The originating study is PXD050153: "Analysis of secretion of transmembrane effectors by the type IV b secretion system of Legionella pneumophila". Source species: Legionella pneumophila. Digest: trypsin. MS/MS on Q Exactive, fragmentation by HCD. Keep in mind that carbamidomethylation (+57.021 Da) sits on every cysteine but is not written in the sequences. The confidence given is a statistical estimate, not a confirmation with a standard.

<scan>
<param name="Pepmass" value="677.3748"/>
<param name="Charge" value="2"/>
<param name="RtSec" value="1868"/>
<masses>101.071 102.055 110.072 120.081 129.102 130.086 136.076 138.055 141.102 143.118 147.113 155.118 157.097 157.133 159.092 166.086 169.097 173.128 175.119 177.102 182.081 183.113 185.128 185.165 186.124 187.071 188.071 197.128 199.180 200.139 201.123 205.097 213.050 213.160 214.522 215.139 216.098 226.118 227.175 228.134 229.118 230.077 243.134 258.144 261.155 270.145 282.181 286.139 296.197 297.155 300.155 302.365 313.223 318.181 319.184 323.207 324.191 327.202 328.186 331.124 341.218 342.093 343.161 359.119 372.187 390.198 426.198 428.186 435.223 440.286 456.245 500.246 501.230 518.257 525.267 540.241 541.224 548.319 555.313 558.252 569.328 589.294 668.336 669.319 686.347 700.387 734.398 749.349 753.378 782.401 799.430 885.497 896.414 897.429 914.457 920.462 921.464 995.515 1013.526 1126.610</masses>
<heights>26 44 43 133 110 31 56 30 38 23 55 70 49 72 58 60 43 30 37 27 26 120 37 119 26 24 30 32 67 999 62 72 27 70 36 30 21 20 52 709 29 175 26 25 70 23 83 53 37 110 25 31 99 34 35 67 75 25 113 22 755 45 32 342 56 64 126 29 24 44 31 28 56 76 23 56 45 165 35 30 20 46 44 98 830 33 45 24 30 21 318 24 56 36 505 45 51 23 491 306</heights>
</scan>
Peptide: NLLVDLPAQENK
Estimated confidence: secure
Molecular formula: C59H100N16O20
Theoretical neutral mass: 1352.7300 Da
Precursor error: +3.7 ppm
Share of listed intensity explained: 72%
Cleavages seen: 10 of 11
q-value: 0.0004
Observed mass: 1352.735 Da
Peptide ends: one end was not made by the enzyme
Residues the ladder does not order: N1-L2
What each peak is:
147.113	y1
261.155	y2
390.198	y3
518.257	y4
589.294	y5
686.347	y6
799.430	y7
914.457	y8
1013.526	y9
1126.610	y10
228.134	b2
341.218	b3
440.286	b4
555.313	b5
129.102	y1-H2O
130.086	y1-NH3
372.187	y3-H2O
500.246	y4-H2O
501.230	y4-NH3
668.336	y6-H2O
669.319	y6-NH3
782.401	y7-NH3
897.429	y8-NH3
995.515	y9-H2O
323.207	b3-H2O
324.191	b3-NH3
200.139	a2
313.223	a3
141.102	internal PA-CO
169.097	internal PA
185.165	internal LV-CO
199.180	internal LL-CO
201.123	internal DL-CO
213.160	internal LV
227.175	internal LL
229.118	internal DL
282.181	internal LPA
297.155	internal PAQ
328.186	internal LVD
426.198	internal PAQE
540.241	internal PAQEN
101.071	imm(Q)
102.055	imm(E)